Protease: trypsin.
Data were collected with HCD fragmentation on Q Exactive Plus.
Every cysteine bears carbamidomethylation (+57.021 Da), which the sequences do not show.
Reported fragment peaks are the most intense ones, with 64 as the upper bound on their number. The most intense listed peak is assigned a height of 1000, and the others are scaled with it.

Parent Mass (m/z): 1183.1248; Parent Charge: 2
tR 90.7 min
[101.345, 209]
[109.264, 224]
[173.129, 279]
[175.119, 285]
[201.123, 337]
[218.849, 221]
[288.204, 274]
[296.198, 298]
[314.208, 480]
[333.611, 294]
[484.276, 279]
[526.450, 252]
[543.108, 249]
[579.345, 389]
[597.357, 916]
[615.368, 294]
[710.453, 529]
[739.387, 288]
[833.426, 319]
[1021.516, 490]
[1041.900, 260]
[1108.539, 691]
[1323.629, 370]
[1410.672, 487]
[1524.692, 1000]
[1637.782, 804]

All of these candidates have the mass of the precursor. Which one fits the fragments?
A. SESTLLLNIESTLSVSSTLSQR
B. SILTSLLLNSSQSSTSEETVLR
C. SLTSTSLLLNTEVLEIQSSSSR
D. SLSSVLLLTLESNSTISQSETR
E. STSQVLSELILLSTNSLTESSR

B, which is SILTSLLLNSSQSSTSEETVLR.

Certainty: very high, 99%
Annotated peaks:
mz,ion
173.129,a(2)
175.119,y(1)
201.123,b(2)
288.204,y(2)
296.198,b(3)-H2O
314.208,b(3)
484.276,b(5)-H2O
597.357,b(6)-H2O
615.368,b(6)
710.453,b(7)-H2O
833.426,y(7)
1021.516,y(9)
1108.539,y(10)
1323.629,y(12)
1410.672,y(13)
1524.692,y(14)
1637.782,y(15)